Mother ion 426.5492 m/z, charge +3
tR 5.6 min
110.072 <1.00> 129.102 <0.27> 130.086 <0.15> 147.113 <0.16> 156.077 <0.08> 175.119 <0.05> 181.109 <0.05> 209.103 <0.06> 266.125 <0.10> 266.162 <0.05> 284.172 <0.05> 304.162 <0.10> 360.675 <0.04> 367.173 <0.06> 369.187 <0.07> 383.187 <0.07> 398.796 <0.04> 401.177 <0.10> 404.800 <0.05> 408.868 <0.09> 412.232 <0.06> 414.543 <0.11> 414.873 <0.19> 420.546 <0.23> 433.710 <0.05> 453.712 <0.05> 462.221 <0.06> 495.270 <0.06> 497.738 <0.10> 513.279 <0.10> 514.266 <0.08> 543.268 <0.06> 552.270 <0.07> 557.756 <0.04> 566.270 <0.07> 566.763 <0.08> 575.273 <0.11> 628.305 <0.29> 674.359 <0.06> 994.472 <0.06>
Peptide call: RDELNHTGAHK, near certain, 99%
Modified residues: none; Chemical formula: C52H84N20O18; Precursor error: -1.2 ppm; Matched intensity: 75%; Cleavages seen: 8 of 10; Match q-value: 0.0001; Precursor neutral mass: 1276.626 Da; Order not fixed by the main ion series: R1-E3
Assignments:
110.072 <1.00>(immonium H) 129.102 <0.27>(y1-H2O) 130.086 <0.15>(y1-NH3) 147.113 <0.16>(y1) 156.077 <0.08>(unassigned) 175.119 <0.05>(unassigned) 181.109 <0.05>(int(AH-CO)) 209.103 <0.06>(int(AH)) 266.125 <0.10>(int(GAH)) 266.162 <0.05>(y2-H2O) 284.172 <0.05>(y2) 304.162 <0.10>(unassigned) 360.675 <0.04>(unassigned) 367.173 <0.06>(int(HTGA)) 369.187 <0.07>(unassigned) 383.187 <0.07>(b6(2+)) 398.796 <0.04>(unassigned) 401.177 <0.10>(b3) 404.800 <0.05>(unassigned) 408.868 <0.09>(unassigned) 412.232 <0.06>(y4) 414.543 <0.11>(unassigned) 414.873 <0.19>(unassigned) 420.546 <0.23>(precursor-H2O(3+)) 433.710 <0.05>(b7(2+)) 453.712 <0.05>(b8-NH3(2+)) 462.221 <0.06>(b8(2+)) 495.270 <0.06>(y5-H2O) 497.738 <0.10>(b9(2+)) 513.279 <0.10>(y5) 514.266 <0.08>(b4) 543.268 <0.06>(unassigned) 552.270 <0.07>(y10-H2O(2+)) 557.756 <0.04>(b10-NH3(2+)) 566.270 <0.07>(b10(2+)) 566.763 <0.08>(unassigned) 575.273 <0.11>(unassigned) 628.305 <0.29>(b5) 674.359 <0.06>(unassigned) 994.472 <0.06>(b9)

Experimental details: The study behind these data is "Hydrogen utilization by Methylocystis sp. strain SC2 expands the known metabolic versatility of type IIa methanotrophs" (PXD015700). Sample species: Methylocystis hydrogenophila. Recorded for this sample: strain: SC2; material: cells. The proteins were cleaved with trypsin. Instrument: Q Exactive.